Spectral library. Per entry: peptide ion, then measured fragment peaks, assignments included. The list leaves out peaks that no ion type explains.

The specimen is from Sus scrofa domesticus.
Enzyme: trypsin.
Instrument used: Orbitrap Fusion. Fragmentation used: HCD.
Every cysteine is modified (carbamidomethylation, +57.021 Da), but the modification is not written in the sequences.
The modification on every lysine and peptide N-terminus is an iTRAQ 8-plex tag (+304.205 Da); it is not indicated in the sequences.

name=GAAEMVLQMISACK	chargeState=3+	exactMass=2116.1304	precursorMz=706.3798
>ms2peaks
> 133.042;63 [immonium C(cam)]
> 201.123;42 [int IS]
> 213.160;33 [int VL]
> 306.175;75 [y2^2]
> 362.227;54 [b1]
> 373.190;36 [int LQM]
> 433.266;135 [b2]
> 451.313;413 [y1]
> 504.303;120 [b3]
> 605.350;58 [a4]
> 611.343;243 [y2]
> 633.346;745 [b4]
> 682.385;160 [y3]
> 764.386;999 [b5]
> 769.414;440 [y4]
> 863.454;924 [b6]
> 882.498;148 [y5]
> 976.537;255 [b7]
> 1013.533;60 [y6]
> 1104.595;182 [b8]
> 1235.645;34 [b9]
Confidence in the match: 99%